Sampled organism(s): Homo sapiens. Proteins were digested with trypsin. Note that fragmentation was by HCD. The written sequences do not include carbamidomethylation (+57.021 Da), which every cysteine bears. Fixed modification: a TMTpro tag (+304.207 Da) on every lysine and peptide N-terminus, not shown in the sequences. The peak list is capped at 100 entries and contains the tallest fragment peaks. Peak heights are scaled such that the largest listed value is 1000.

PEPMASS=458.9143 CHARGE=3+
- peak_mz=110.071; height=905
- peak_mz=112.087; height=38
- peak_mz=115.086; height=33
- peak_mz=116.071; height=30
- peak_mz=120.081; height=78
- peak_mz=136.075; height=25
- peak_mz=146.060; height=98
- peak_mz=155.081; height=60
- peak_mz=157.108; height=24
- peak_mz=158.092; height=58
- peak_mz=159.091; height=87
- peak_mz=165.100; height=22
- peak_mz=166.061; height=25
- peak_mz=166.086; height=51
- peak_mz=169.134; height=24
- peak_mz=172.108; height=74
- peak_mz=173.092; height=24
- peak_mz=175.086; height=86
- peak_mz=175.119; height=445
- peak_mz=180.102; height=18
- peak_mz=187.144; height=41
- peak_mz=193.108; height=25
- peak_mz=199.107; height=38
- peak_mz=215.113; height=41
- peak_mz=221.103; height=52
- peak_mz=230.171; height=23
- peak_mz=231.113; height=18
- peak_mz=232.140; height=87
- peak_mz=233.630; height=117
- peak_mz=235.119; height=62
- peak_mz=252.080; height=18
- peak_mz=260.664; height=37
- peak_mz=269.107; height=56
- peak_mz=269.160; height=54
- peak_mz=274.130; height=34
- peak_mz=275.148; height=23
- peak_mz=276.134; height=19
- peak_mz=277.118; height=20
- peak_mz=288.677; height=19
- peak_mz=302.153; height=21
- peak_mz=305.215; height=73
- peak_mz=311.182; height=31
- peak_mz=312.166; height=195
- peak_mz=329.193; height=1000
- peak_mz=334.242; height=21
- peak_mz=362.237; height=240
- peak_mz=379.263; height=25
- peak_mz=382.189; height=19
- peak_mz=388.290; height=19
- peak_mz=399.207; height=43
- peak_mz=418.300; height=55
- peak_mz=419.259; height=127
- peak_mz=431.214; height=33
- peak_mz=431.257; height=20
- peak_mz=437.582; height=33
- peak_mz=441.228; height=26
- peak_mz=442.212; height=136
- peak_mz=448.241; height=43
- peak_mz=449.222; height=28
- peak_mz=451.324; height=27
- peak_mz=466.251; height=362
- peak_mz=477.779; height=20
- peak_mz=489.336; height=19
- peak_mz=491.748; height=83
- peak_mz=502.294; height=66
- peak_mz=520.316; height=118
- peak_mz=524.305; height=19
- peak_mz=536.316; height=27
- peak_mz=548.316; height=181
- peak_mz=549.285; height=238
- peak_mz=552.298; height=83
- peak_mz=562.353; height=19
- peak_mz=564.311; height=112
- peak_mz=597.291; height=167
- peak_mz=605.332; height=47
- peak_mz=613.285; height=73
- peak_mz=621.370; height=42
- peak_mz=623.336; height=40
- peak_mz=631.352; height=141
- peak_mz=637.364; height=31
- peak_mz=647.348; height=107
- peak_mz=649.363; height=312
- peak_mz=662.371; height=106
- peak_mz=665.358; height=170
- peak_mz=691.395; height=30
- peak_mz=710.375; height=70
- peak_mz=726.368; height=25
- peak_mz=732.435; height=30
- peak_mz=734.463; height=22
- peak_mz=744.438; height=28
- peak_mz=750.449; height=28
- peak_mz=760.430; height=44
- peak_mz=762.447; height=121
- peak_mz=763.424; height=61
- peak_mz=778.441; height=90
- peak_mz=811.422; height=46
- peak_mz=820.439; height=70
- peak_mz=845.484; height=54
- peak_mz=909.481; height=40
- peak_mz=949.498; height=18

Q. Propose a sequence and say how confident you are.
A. GWTLM[+15.9949]HPGR [0.95]

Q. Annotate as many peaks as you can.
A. 329.193 [y3], 110.071 [H immonium], 175.119 [y1], 466.251 [y4], 649.363 [b3], 362.237 [b1], 549.285 [y5-CH4SO], 312.166 [y3-NH3], 548.316 [b2], 631.352 [b3-H2O], 762.447 [b4], 520.316 [a2], 233.630 [y4(2+)], 662.371 [y6-CH4SO], 159.091 [W immonium], 232.140 [y2], 613.285 [y5], 305.215 [whole tag], 235.119 [HP internal], 763.424 [y7-CH4SO], 155.081 [PG internal], 158.092 [y1-NH3], 845.484 [b5-CH4SO], 448.241 [y4-H2O], 621.370 [a3], 215.113 [y2-NH3], 909.481 [b5], 112.087 [R-NH3 immonium], 437.582 [precursor-CH4SO(3+)], 311.182 [y3-H2O], 449.222 [y4-NH3], 744.438 [b4-H2O], 726.368 [y6], 157.108 [y1-H2O], 165.100 [y3(2+)], 334.242 [a1], 949.498 [y8-CH4SO]

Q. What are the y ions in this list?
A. y1, y2, y3, y4, y5 and y6.